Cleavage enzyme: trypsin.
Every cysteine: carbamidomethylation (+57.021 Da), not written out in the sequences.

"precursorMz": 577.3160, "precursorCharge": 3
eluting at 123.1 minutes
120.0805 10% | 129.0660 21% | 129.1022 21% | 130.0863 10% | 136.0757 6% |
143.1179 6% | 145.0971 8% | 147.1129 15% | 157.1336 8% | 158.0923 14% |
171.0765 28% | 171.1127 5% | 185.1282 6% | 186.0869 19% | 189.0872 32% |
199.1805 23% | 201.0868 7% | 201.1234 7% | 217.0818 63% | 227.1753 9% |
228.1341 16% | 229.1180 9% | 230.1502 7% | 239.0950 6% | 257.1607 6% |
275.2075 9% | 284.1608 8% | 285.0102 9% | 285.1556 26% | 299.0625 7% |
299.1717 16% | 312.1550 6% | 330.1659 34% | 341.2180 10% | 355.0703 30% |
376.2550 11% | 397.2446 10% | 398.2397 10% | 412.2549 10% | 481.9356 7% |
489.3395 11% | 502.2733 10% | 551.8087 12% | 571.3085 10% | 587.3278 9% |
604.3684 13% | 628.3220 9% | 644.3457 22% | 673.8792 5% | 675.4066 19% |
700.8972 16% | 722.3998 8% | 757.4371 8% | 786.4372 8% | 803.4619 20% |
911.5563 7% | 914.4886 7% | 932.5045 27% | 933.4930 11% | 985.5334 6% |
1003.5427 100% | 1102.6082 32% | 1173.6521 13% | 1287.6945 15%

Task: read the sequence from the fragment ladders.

For the precursor at m/z 577.3160 in charge state 3+, the neutral mass is 1728.926 Da.

Here is the y series, read from the C-terminus and starting from water plus a proton (19.018):
y1 147.1129: +128.0951 = K
y2 275.2075: +128.0946 = K
y3 376.2550: +101.0475 = T
y4 489.3395: +113.0845 = L/I
y5 604.3684: +115.0289 = D
y6 675.4066: +71.0382 = A
y7 803.4619: +128.0553 = Q
y8 932.5045: +129.0426 = E
y9 1003.5427: +71.0382 = A
y10 1102.6082: +99.0655 = V
y11 1173.6521: +71.0439 = A
y12 1287.6945: +114.0424 = N
The whole peptide (MH+) lies 442.24 above the last y ion, matching a gap, left open

b fragments, read from the N-terminus, starting with one proton (1.007):
b2 217.0818: +216.0745 = a gap consistent with D + T, or E + S
b3 330.1659: +113.0841 = L/I

b 330.1659 plus y 1287.6945 differs from the neutral mass plus two protons by 113.08 = L/I

Reading, N- to C-terminus: <gap 216.0745>LLNAVAEQADLTKK (unresolved stretches are given as masses). L stands for leucine or isoleucine, which have the same mass.

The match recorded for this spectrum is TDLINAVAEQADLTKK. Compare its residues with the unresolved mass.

216.0745 = TD (calculated 216.075)
The whole peptide comes to 1728.926 Da, against 1728.926 measured.

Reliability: confident
Marked peaks: 129.1022: y1-H2O, 130.0863: y1-NH3, 143.1179: internal-AV-CO, 147.1129: y1, 158.0923: internal-NA-CO, 171.1127: internal-AV, 186.0869: internal-NA, 189.0872: a2, 199.1805: internal-LI-CO, 201.0868: internal-AE, 201.1234: internal-DL-CO, 217.0818: b2, 227.1753: internal-LI, 228.1341: internal-IN, 229.1180: internal-DL, 230.1502: internal-TK, 275.2075: y2, 285.1556: internal-NAV, 299.1717: internal-INA, 312.1550: b3-H2O, 330.1659: b3, 341.2180: internal-LIN, 376.2550: y3, 398.2397: internal-INAV, 412.2549: internal-LINA, 489.3395: y4, 502.2733: y9^2, 551.8087: y10^2, 571.3085: precursor-H2O^3, 587.3278: y11^2, 604.3684: y5, 644.3457: y12^2, 675.4066: y6, 700.8972: y13^2, 757.4371: y14^2, 786.4372: y7-NH3, 803.4619: y7, 914.4886: y8-H2O, 932.5045: y8, 985.5334: y9-H2O, 1003.5427: y9, 1102.6082: y10, 1173.6521: y11, 1287.6945: y12